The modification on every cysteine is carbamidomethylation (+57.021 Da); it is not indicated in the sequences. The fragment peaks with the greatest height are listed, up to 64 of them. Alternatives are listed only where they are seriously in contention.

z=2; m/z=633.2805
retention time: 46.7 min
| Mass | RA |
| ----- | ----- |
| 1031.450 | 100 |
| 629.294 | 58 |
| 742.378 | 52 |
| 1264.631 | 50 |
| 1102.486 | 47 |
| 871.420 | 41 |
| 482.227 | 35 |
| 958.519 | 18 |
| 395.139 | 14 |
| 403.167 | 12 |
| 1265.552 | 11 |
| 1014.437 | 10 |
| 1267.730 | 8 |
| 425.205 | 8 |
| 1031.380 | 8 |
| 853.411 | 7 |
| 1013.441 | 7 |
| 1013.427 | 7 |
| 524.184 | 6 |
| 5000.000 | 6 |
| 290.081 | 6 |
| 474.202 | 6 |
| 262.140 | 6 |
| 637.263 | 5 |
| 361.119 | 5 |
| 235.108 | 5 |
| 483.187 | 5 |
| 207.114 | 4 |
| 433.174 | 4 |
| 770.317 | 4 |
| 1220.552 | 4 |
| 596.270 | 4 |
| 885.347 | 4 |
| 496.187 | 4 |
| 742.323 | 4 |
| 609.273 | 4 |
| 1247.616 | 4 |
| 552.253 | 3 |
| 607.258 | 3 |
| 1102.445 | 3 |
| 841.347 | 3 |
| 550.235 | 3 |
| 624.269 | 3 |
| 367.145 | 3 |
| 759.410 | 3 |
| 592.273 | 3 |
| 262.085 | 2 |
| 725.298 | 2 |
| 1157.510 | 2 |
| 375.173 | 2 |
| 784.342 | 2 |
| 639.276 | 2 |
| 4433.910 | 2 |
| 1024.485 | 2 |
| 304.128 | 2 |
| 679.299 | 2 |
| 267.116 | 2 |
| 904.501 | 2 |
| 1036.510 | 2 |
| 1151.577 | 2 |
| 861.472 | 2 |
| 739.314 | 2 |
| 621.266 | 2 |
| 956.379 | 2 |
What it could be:
#1 YACELFGYDK, confident, 99%
Mods: only the fixed ones
Error: +2.4 ppm
Intensity explained: 74%
Cleavages seen: 8 of 9
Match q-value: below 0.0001
Observed mass: 1264.546 Da
Order not fixed by the main ion series: D9-K10
Matched peaks: 262.140 [y2 +DK], 425.205 [y3 +Y], 482.227 [y4 +G], 629.294 [y5 +F], 742.378 [y6 +L], 871.420 [y7 +E], 1031.450 [y8 +C], 1102.486 [y9 +A], 235.108 [b2 +YA], 395.139 [b3 +C], 524.184 [b4 +E], 637.263 [b5 +L], 784.342 [b6 +F], 841.347 [b7 +G], 853.411 [y7-H2O], 1013.441 [y8-H2O], 1014.437 [y8-NH3], 207.114 [a2], 367.145 [a3], 496.187 [a4], 609.273 [a5], 624.269 [precursor-H2O++], 1265.552 [precursor], 262.085 [int. CE-CO], 290.081 [int. CE], 361.119 [int. ACE], 403.167 [int. CEL], 474.202 [int. ACEL], 483.187 [int. FGYD], 550.235 [int. CELF]

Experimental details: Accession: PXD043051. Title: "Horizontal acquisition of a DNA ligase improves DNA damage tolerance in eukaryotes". Derived from Adineta vaga. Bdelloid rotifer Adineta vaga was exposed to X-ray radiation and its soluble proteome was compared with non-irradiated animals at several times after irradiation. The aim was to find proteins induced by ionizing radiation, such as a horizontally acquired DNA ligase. Recorded for this sample: material: whole animal soluble protein extract. Protease for the digest: trypsin. Tandem mass spectra were obtained on timsTOF Pro.